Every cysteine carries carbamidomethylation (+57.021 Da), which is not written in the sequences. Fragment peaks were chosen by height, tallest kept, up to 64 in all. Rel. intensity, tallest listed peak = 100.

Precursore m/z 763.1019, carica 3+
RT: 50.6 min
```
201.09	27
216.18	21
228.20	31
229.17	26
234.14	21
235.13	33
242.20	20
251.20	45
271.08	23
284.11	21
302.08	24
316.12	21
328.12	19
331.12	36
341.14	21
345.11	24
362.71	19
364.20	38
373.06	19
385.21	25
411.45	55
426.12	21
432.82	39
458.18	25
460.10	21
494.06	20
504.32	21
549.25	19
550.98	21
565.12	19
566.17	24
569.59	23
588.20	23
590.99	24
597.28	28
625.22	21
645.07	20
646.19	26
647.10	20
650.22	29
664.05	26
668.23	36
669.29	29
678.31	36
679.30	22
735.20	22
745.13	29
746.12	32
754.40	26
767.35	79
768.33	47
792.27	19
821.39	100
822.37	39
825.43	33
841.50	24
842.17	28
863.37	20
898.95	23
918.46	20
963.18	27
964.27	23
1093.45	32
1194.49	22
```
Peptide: K[Butyryl]NLIEVPMVGTTIPHEIIGR - 0.90
Modified residues: butyrylation on K1 | Intensity explained: 33% | Taxon: Bacillus subtilis | Measured neutral mass: 2286.284 Da
Peaks accounted for: y3-NH3 at 328.12 | y3 at 345.11 | y6 2+ at 362.71 | y7 2+ at 411.45 | b3 at 426.12 | b7 2+ at 432.82 | y4 at 458.18 | y11 2+ at 597.28 | b5-H2O at 650.22 | b5 at 668.23 | b6 at 767.35 | b6 isotope at 768.33 | y7 at 821.39 | y7 isotope at 822.37 | b17-H2O 2+ at 963.18

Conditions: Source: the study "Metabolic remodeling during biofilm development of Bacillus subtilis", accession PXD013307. The specimen is from Bacillus subtilis subsp. subtilis NCIB 3610 = ATCC 6051 = DSM 10. Sample conditions: strain: NCIB 3610; material: pellicle biofilm cells; time: 28 h. Digestion was done with trypsin. Ion dissociation was performed by HCD. The fragment scans are low resolution (about ±0.5 m/z).